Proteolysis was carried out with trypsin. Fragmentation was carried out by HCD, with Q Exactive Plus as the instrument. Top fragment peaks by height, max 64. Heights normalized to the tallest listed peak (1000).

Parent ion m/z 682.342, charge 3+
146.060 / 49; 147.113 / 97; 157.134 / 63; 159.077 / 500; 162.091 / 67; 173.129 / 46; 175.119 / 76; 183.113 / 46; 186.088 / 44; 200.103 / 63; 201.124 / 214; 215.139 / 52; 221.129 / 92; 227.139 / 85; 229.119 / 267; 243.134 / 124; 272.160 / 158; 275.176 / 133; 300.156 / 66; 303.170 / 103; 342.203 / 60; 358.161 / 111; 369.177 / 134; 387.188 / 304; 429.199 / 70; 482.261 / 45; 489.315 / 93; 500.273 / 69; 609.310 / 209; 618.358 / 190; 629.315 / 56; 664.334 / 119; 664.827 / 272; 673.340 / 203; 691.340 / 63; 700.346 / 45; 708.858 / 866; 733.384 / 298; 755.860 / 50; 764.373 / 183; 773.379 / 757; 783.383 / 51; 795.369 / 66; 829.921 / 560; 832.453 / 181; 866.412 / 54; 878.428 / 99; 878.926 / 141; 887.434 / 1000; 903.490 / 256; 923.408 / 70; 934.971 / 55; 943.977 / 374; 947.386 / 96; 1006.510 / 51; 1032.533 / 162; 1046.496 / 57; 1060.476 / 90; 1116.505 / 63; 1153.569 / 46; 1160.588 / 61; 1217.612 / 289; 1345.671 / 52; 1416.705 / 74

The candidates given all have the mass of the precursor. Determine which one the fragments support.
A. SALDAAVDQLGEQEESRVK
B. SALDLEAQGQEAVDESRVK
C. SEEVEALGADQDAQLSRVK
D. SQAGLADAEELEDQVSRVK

Pick B, SALDLEAQGQEAVDESRVK. A count of matched b and y ions gives 9 for A, 24 for B, 2 for C and 2 for D.

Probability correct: 0.99
Ion assignments: {"y16²⁺": 887.43, "y13²⁺": 708.86, "y14²⁺": 773.38, "y15²⁺": 829.92, "b2": 159.08, "y17²⁺": 943.98, "b4": 387.19, "y6": 733.38, "y11": 1217.61, "y12-NH3²⁺": 664.83, "internal LD": 229.12, "y8": 903.49, "internal LD-CO": 201.12, "y11²⁺": 609.31, "y12²⁺": 673.34, "y5": 618.36, "y14-H2O²⁺": 764.37, "y7": 832.45, "y9": 1032.53, "b3": 272.16, "y16-NH3²⁺": 878.93, "b4-H2O": 369.18, "internal LE": 243.13, "y12-H2O²⁺": 664.33, "internal DLE": 358.16, "y16-H2O²⁺": 878.43, "y1": 147.11, "y4": 489.32, "y13": 1416.71, "internal DLEA": 429.20, "b5": 500.27, "internal ALD": 300.16, "internal AQ": 200.10, "y10": 1160.59, "internal LDL": 342.20, "b6": 629.32, "y17-H2O²⁺": 934.97, "y12": 1345.67, "internal LE-CO": 215.14, "b7": 700.35, "b5-H2O": 482.26, "internal QG": 186.09}